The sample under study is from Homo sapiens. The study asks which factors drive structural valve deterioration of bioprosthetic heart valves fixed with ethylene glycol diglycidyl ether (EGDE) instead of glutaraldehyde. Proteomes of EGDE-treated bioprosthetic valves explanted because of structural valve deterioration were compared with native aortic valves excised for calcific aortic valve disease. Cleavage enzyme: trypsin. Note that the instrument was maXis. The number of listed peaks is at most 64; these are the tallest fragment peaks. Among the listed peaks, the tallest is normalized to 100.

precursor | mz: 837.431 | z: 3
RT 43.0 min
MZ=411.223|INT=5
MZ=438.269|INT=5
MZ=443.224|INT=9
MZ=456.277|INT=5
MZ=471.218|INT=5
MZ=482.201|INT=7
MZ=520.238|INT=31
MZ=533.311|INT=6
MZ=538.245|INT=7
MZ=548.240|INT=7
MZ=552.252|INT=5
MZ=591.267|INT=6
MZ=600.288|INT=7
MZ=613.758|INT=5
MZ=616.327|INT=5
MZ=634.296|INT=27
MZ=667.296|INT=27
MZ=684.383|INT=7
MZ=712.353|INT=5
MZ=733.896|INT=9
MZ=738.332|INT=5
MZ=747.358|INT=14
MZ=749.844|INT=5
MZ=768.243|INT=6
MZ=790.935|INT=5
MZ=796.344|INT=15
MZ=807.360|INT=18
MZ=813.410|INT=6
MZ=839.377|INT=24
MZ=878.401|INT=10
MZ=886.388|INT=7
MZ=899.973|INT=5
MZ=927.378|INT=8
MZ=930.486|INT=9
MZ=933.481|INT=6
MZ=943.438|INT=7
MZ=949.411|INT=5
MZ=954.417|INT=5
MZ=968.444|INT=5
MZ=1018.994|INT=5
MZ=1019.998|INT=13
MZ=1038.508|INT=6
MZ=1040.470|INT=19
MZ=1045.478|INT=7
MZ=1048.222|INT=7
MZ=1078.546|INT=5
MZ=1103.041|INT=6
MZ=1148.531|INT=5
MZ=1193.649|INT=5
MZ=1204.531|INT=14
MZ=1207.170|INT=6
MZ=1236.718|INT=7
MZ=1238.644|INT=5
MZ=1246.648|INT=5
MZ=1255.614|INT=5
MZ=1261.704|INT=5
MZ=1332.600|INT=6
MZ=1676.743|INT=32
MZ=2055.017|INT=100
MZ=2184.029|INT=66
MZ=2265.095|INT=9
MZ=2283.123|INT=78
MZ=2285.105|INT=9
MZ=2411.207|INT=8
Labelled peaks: no assignments
Peptide call: no reliable match
Precursor neutral mass: 2509.271 Da